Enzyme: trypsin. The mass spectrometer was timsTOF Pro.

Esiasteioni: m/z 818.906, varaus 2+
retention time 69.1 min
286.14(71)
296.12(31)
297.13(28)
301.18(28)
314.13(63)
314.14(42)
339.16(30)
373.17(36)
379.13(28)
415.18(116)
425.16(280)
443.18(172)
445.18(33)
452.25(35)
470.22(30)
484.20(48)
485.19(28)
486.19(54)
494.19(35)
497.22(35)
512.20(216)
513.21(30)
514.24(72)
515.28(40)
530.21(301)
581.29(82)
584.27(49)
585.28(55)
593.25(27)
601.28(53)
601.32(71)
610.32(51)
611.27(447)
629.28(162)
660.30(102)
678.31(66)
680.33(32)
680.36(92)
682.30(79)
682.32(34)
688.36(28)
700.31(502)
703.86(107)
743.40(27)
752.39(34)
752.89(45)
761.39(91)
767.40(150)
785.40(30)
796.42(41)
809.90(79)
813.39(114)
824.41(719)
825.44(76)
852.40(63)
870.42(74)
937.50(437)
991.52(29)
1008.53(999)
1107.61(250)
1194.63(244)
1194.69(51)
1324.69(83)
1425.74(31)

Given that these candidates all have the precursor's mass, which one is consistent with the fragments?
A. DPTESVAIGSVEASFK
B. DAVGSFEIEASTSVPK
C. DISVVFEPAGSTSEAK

Answer: A

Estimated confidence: secure
Fragment annotation: a3 286.14, b3-H2O 296.12, int. GSVE 373.17, a4 415.18, b4-H2O 425.16, b4 443.18, y4 452.25, b5-H2O 512.20, b5 530.21, y5 581.29, int. PTESVA 585.28, b6-H2O 611.27, b6 629.28, y6 680.36, b7-H2O 682.30, b7 700.31, y14-H2O++ 703.86, y15-H2O++ 752.39, y15-H2O++ M+1 752.89, y15++ 761.39, y7 767.40, a8 785.40, parent-H2O++ 809.90, b8 813.39, y8 824.41, b9-H2O 852.40, b9 870.42, y9 937.50, y10 1008.53, y11 1107.61, y12 1194.63